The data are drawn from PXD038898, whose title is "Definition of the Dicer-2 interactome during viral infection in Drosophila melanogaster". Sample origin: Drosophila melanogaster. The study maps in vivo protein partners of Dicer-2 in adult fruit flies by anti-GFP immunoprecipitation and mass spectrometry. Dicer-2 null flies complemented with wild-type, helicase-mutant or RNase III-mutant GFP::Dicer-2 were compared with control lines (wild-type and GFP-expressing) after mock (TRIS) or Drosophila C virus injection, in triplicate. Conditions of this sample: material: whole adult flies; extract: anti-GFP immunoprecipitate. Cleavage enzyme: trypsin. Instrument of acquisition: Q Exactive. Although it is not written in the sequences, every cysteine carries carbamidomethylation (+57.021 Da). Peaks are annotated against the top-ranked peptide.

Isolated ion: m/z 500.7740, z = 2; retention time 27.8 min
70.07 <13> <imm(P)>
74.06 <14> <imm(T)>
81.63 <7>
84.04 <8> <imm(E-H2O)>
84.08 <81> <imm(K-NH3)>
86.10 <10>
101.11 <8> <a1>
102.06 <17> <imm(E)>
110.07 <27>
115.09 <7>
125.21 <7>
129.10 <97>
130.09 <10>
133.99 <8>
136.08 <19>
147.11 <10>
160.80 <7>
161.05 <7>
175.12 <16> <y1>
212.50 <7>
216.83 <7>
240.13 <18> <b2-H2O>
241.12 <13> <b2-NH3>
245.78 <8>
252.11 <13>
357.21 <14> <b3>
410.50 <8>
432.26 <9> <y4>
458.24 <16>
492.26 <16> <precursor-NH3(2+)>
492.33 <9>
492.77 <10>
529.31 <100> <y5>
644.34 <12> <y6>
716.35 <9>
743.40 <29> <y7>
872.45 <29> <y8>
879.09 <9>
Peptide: KEVDPVTGR (prob. 99%)
Mods: none | Monoisotopic mass: 999.5349 Da | Mass error: -1.5 ppm | Observed mass: 999.533 Da